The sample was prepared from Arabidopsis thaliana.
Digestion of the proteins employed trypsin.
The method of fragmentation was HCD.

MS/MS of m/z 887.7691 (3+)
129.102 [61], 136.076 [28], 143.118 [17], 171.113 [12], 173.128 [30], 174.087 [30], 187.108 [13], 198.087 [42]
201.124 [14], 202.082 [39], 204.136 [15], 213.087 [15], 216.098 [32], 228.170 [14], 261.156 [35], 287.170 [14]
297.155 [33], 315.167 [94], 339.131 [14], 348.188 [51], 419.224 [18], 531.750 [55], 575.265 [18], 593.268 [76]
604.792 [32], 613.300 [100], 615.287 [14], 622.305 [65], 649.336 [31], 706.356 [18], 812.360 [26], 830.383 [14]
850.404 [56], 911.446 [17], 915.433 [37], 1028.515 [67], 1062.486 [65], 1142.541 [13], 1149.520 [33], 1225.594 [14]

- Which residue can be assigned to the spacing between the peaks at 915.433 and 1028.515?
  Observed 113.082, residue mass 113.084, matched to leucine or isoleucine (L/I).

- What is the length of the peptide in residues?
  Length: 27 residues.

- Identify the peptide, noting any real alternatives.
  NSLVGHSGYLNTVAVSPDGSLC[+71.0371]ASGGK (90%)

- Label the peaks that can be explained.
  129.10 y1-H2O | 136.08 immonium Y | 143.12 VA-CO internal | 171.11 VA internal | 173.13 SL-CO internal | 174.09 a2 | 187.11 y2-NH3 | 198.09 NT-H2O internal | 201.12 SL internal | 202.08 b2 | 204.14 y2 | 213.09 PD internal | 216.10 NT internal | 261.16 y3 | 287.17 a3 | 297.16 b3-H2O | 315.17 b3 | 348.19 y4 | 419.22 y5 | 531.75 y11++ | 575.27 y12++ | 593.27 y6 | 613.30 b12-H2O++ | 622.31 b12++ | 706.36 y7 | 850.40 y9 | 915.43 b9 | 1028.52 b10 | 1062.49 y11 | 1149.52 y12 | 1225.59 b12-H2O